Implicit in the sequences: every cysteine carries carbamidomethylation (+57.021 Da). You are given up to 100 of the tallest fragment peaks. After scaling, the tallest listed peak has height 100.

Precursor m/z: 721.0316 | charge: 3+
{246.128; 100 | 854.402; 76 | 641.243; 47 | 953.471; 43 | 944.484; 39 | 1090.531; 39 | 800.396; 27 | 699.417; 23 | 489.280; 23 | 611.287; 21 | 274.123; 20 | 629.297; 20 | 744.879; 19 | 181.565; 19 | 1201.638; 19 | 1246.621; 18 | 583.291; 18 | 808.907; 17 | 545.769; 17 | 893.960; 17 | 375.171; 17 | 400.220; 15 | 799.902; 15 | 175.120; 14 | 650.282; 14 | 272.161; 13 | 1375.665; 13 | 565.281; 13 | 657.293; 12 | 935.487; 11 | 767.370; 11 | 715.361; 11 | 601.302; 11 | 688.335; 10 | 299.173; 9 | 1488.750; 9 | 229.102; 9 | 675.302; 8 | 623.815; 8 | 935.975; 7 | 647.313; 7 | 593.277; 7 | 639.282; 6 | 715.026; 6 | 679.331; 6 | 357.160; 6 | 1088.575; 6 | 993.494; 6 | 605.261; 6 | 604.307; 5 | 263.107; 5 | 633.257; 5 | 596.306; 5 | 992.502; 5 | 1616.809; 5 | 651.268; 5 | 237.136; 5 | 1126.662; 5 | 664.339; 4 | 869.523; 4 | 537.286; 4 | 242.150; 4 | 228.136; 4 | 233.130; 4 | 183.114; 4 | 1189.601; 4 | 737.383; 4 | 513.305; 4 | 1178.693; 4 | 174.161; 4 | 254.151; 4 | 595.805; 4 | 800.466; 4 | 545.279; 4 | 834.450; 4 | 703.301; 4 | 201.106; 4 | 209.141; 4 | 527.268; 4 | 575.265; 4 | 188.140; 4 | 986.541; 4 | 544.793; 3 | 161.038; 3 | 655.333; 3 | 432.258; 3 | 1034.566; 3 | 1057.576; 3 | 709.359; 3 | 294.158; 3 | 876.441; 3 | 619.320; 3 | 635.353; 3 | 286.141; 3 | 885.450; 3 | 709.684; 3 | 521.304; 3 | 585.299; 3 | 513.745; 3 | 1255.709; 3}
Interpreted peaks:
175.120  y1 +R
489.280  y4 +NSI
604.307  y5 +D
767.370  y6 +Y
854.402  y7 +S
953.471  y8 +V
1090.531  y9 +H
545.769  y9²⁺
1189.601  y10 +V
1246.621  y11 +G
623.815  y11²⁺
1375.665  y12 +E
688.335  y12²⁺
1488.750  y13 +L
744.879  y13²⁺
1616.809  y14 +Q
808.907  y14²⁺
893.960  y15²⁺ +K[Acetyl]
596.306  y15³⁺
944.484  y16²⁺ +T
274.123  b2 +CL
375.171  b3 +T
545.279  b4 +K[Acetyl]
679.331  y12-H2O²⁺
799.902  y14-H2O²⁺
800.396  y14-NH3²⁺
885.450  y15-NH3²⁺
935.487  y16-H2O²⁺
935.975  y16-NH3²⁺
357.160  b3-H2O
527.268  b4-H2O
595.805  b10-H2O²⁺
246.128  a2
715.026  precursor-H2O³⁺
715.361  precursor-NH3³⁺
209.141  int. VH-CO
237.136  int. VH
242.150  int. QL
254.151  int. TK[Acetyl]-H2O
272.161  int. TK[Acetyl]
286.141  int. EGV
294.158  int. GVH
299.173  int. K[Acetyl]Q
400.220  int. TK[Acetyl]Q
513.305  int. LTK[Acetyl]Q
Candidates:
  CLTK[Acetyl]QLEGVHVSYDNSIR | 0.99
Chemical formula: C92H149N27O31S
Precursor mass error: +4.4 ppm
Intensity explained: 63%
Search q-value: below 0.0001
Organism: Saccharomyces cerevisiae

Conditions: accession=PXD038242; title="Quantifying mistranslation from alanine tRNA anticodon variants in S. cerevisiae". The sample material stems from Saccharomyces cerevisiae. Sample details: material: cells; medium: medium lacking leucine and uracil. The digestion used trypsin. The measurements used Orbitrap Eclipse as the mass spectrometer and HCD for fragmentation.